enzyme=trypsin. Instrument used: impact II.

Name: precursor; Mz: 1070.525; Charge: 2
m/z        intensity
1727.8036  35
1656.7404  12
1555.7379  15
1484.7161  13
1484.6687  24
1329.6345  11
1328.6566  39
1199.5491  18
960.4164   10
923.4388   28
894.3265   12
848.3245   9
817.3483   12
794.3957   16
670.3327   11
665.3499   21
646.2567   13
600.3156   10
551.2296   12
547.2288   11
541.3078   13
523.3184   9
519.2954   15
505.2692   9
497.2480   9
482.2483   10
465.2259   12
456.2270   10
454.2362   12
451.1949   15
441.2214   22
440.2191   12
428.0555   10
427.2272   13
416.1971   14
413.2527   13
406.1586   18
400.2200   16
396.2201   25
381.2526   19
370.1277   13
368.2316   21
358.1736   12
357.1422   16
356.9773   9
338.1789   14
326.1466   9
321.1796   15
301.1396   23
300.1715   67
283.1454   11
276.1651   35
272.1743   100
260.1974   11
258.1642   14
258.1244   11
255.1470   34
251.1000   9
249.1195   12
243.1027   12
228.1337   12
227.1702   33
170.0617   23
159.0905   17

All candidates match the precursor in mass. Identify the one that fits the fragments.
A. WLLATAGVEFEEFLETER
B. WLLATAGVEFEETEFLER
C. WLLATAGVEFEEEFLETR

C, that is, WLLATAGVEFEEEFLETR. Matched b and y ions stand at 8 for A, 8 for B and 10 for C.

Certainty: confident
Identified fragments:
276.1651 → y2
665.3499 → y5
794.3957 → y6
923.4388 → y7
1199.5491 → y9
1484.6687 → y12
1555.7379 → y13
1656.7404 → y14
1727.8036 → y15
300.1715 → b2
413.2527 → b3
1328.6566 → b12-H2O
272.1743 → a2
228.1337 → int AGV
406.1586 → int EFE
159.0905 → imm. W